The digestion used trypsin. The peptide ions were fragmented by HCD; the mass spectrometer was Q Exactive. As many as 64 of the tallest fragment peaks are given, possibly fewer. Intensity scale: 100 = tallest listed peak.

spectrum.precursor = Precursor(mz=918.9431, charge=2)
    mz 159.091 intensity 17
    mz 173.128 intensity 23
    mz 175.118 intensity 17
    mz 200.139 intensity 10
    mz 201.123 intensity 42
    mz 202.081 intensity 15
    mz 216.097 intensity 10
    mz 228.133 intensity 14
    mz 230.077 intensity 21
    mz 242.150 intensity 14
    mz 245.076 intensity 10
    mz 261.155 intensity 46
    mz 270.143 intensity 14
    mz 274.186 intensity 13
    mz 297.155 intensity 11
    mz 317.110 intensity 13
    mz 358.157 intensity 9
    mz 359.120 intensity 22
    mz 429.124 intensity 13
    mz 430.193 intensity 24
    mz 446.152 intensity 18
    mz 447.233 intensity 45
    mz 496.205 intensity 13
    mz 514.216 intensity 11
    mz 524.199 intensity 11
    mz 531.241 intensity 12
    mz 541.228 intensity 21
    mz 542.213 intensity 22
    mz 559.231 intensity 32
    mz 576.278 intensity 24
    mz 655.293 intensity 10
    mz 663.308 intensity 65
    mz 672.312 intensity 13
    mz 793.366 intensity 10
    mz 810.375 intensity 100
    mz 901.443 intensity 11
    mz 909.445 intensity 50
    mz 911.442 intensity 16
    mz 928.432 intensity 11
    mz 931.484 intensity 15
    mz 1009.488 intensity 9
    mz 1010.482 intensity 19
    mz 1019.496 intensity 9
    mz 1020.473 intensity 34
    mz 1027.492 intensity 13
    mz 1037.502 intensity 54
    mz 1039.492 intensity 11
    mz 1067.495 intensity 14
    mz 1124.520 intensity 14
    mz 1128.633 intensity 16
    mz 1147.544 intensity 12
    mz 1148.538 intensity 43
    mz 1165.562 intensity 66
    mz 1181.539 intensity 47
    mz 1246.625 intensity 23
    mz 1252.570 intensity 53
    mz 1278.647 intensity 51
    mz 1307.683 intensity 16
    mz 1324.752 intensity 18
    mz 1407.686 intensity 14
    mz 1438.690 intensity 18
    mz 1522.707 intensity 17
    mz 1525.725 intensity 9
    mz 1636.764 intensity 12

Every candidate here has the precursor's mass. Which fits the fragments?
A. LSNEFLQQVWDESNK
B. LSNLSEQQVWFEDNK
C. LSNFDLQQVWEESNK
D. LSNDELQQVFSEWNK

The answer is D.

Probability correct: 95%
Assignments:
159.09,Imm-W
173.13,a2
200.14,int(QV-CO)
201.12,b2
202.08,int(SN)
228.13,int(QV)
230.08,int(ND)
242.15,int(LQ)
245.08,int(DE)
261.16,y2
297.16,b3-H2O
317.11,int(SND)
358.16,int(DEL)
359.12,int(NDE)
430.19,b4
446.15,int(SNDE)
447.23,y3
531.24,a5
541.23,b5-H2O
542.21,b5-NH3
559.23,b5
576.28,y4
655.29,b6-NH3
663.31,y5
672.31,b6
810.38,y6
909.45,y7
928.43,b8
1009.49,b9-H2O
1010.48,b9-NH3
1019.50,y8-H2O
1020.47,y8-NH3
1027.49,b9
1037.50,y8
1147.54,y9-H2O
1148.54,y9-NH3
1165.56,y9
1278.65,y10
1407.69,y11
1522.71,y12
1636.76,y13